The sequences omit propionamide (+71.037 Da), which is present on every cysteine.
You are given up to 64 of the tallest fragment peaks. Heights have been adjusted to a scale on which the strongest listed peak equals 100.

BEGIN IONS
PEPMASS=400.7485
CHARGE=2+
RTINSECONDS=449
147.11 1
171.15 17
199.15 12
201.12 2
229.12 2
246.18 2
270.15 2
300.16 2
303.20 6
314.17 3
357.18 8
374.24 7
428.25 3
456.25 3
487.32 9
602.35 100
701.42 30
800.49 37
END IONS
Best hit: VVDLAGVK
Est. probability: 0.99
PTMs: none
Elemental formula: C36H65N9O11
Mass error: +2.6 ppm
Explained intensity: 97%
Bonds covered: 7 of 7
Measured neutral mass: 799.482 Da
Stretches of unproven order: none
Peak assignments: y(6) (602.35), prec (800.49), y(7) (701.42), a(2) (171.15), b(2) (199.15), y(5) (487.32), internal DLAG (357.18), y(4) (374.24), y(3) (303.20), b(3) (314.17), internal DL (229.12), internal DLA (300.16), y(2) (246.18), internal DL-CO (201.12), y(1) (147.11)

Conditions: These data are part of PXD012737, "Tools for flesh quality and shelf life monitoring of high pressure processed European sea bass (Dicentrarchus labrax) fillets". Material from Dicentrarchus labrax was analysed. Recorded for this sample: run type: pooled QC. Digestion of the proteins employed trypsin. Mass spectrometer: TripleTOF 5600.